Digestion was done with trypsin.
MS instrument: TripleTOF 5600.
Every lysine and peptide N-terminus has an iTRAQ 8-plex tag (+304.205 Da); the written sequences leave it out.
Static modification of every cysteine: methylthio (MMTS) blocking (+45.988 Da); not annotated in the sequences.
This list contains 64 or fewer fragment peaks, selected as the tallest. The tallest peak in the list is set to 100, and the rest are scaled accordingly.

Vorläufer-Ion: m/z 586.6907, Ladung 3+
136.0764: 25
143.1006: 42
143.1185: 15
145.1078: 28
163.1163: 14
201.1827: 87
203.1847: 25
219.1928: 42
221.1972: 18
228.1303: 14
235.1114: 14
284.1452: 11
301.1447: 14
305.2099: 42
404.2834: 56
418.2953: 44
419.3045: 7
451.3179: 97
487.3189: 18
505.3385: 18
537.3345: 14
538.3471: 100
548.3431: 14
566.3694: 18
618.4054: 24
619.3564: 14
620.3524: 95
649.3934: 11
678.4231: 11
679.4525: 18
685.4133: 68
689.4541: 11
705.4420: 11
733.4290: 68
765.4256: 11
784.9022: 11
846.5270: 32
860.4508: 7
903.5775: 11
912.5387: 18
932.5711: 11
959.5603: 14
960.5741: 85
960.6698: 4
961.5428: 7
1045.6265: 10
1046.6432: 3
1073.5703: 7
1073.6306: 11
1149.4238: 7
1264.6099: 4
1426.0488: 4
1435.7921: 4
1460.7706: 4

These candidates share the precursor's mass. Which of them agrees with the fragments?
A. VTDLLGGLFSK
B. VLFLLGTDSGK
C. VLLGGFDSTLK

Candidate A.

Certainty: firm, 99%
Peaks accounted for: 451.3179 y1, 538.3471 y2, 685.4133 y3, 912.5387 y6, 404.2834 b1, 505.3385 b2, 620.3524 b3, 733.4290 b4, 846.5270 b5, 960.5741 b7, 1073.6306 b8, 487.3189 b2-H2O, 705.4420 a4, 932.5711 a7, 305.2099 whole tag